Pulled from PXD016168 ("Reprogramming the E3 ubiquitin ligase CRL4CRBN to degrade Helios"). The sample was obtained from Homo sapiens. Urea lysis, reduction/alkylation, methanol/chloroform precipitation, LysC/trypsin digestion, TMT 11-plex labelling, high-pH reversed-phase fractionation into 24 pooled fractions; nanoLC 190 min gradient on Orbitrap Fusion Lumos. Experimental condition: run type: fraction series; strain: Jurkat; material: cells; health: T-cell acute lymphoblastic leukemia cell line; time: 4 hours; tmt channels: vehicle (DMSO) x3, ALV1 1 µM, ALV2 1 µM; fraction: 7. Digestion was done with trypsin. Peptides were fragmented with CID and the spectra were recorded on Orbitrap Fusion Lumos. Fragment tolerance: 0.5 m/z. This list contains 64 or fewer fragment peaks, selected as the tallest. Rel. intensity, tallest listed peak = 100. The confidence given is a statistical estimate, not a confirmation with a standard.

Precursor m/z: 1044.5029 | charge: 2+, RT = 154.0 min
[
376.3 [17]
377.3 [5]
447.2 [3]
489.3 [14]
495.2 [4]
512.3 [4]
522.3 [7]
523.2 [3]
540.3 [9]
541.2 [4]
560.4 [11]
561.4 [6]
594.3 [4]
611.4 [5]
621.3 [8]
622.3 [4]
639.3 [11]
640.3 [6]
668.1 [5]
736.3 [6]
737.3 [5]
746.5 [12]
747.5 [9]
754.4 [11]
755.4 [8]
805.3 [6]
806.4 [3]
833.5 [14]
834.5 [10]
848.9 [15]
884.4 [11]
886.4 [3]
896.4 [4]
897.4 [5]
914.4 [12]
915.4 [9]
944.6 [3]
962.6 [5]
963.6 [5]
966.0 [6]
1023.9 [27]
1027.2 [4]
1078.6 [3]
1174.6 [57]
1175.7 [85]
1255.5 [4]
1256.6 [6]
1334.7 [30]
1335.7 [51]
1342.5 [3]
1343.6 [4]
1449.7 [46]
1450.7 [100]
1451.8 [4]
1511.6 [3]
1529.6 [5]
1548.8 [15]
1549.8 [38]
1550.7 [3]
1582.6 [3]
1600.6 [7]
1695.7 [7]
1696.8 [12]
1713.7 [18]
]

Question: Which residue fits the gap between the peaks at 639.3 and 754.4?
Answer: For a gap of 115.1, the match is aspartate (D), with residue mass 115.0.

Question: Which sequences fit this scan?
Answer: TGYAFVDC[+57.0215]PDESWALK[+229.1629]
Reliability: firm, 99%

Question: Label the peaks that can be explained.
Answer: y8+ = 1174.6, y10+ = 1449.7, y9+ = 1334.7, y1+ = 376.3, y11+ = 1548.8, y5+ = 833.5, y2+ = 489.3, b8+ = 914.4, y4+ = 746.5, y3+ = 560.4, y13++ = 884.4, b6+ = 639.3, b7+ = 754.4, b8+ isotope = 915.4, b5+ = 540.3, b6-H2O+ = 621.3, b5-H2O+ = 522.3, b7-H2O+ = 736.3, y6+ = 962.6, b8-NH3+ = 897.4, a6+ = 611.4, y1+ isotope = 377.3, b8-H2O+ = 896.4, b5+ isotope = 541.2, a5+ = 512.3, b11+ = 1255.5, b14-NH3+ = 1582.6, b12+ = 1342.5, b13-NH3+ = 1511.6, y6-H2O+ = 944.6, a8+ = 886.4

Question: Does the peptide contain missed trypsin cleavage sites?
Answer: No missed sites.

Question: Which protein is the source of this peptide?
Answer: Insulin-like growth factor 2 mRNA-binding protein 3 (IGF2BP3, O00425), residues 37 to 52.

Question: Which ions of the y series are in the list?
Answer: y1, y2, y3, y4, y5, y6, y8, y9, y10, y11 and y13.

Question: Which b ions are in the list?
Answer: b5, b6, b7, b8, b11 and b12.